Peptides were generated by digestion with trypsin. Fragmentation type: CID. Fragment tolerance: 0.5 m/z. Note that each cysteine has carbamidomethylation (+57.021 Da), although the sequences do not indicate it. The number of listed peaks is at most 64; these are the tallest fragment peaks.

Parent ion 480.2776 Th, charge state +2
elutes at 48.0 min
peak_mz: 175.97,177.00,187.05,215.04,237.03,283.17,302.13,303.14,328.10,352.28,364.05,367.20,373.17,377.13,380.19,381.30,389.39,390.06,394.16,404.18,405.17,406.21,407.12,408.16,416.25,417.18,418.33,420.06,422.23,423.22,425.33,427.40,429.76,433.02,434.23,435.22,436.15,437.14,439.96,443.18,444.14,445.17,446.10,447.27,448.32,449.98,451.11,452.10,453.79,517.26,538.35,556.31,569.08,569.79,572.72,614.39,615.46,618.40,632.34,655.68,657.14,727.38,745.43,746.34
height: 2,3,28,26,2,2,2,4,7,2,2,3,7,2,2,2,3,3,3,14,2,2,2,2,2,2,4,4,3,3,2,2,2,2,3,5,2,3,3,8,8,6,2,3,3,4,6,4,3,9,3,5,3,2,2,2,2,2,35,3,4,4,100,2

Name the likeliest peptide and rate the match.
TLLDLTQR 0.99

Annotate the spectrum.
y6 745.43, y5 632.34, a2 187.05, b2 215.04, y3 404.18, y4 517.26, b4 443.18, b3 328.10, b5 556.31, y2 303.14, y6-H2O 727.38, b5-H2O 538.35, y6 13C 746.34, y3 13C 405.17

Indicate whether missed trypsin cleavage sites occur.
Missed sites: 0.